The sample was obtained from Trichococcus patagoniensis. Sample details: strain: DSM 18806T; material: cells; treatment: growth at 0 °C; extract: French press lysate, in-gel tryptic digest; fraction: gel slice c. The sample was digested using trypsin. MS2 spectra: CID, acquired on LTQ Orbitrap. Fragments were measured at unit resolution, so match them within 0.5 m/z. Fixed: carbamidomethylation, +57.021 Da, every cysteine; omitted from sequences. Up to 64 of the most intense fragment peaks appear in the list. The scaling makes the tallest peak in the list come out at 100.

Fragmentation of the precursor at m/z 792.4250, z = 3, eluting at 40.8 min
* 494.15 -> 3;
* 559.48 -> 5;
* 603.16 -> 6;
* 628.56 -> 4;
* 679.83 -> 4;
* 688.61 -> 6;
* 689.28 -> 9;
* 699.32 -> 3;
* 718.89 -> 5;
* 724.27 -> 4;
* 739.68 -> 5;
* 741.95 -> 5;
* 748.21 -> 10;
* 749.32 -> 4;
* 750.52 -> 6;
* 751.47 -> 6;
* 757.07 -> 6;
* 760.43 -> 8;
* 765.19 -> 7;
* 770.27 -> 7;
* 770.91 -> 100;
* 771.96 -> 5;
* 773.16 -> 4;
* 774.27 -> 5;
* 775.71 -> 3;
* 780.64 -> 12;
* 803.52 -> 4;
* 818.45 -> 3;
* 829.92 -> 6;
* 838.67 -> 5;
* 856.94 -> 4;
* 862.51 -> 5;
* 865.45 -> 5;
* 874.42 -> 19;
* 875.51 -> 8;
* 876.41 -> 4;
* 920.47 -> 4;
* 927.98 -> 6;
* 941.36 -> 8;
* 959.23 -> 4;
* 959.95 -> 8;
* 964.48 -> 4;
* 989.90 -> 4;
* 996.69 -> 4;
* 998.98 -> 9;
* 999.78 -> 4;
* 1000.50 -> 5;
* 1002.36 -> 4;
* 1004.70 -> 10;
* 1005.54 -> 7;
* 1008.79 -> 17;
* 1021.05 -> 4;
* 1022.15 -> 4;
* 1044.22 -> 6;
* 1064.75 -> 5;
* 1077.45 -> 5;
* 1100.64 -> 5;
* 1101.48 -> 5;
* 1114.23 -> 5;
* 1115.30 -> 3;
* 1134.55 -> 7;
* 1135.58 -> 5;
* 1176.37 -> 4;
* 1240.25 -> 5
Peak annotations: y6 = 628.56; y7 = 699.32; y8 = 862.51; y13^2+ = 689.28; y19^2+ = 998.98; b16^2+ = 874.42; b18^2+ = 959.95; b19^2+ = 1008.79
Candidate: IHQFSIMAAPTTSQYAGIVALR
Est. probability: 99%
Also possible: n/a
Mods: none | Chemical formula: C107H171N29O30S | Precursor error: +2.7 ppm | Explained intensity: 16% | Organism: Trichococcus patagoniensis | Residues the ladder does not order: I1-Q3, F4-A9, P10-Q14, G17-I18, A20-R22